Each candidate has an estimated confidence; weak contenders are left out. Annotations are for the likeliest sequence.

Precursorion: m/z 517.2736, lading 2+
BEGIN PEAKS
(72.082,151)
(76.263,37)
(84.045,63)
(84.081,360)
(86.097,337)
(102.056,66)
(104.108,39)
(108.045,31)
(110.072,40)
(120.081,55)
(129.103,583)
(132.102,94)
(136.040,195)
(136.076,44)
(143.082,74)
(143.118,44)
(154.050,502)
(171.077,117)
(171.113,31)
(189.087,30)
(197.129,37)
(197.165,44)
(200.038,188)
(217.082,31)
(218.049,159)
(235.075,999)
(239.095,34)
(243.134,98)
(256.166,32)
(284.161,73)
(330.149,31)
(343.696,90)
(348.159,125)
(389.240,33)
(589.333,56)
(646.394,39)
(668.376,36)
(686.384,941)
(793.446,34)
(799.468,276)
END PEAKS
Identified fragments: 589.333 = y5; 686.384 = y6; 343.696 = y6²⁺; 799.468 = y7; 235.075 = b2; 348.159 = b3; 668.376 = y6-H2O; 171.077 = b2-CH4SO; 284.161 = b3-CH4SO; 330.149 = b3-H2O; 84.045 = Imm-E-H2O; 86.097 = Imm-L/I; 102.056 = Imm-E
Proposed sequence: SM(ox)LPTLREA
Reliability: 90%
Modifications: oxidation on M2
Molecular formula: C43H76N12O15S
Calculated monoisotopic mass: 1032.5274 Da
Bonds covered: 3 of 8
Source protein: Peroxisomal biogenesis factor 3 (PEX3, P56589)
Residues: 71-79
Species: Homo sapiens
Observed mass: 1032.533 Da

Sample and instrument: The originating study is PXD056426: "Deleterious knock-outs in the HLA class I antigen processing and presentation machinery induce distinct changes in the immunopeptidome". The biological material was derived from Homo sapiens. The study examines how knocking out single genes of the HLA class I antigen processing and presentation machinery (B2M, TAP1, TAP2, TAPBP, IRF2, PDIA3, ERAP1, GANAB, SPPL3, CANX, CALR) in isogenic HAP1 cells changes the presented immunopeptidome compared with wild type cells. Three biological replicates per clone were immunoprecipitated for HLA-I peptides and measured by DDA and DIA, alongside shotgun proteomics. No protease digestion was performed before the peptides were measured. Instrument: Q Exactive HF; fragmentation: HCD.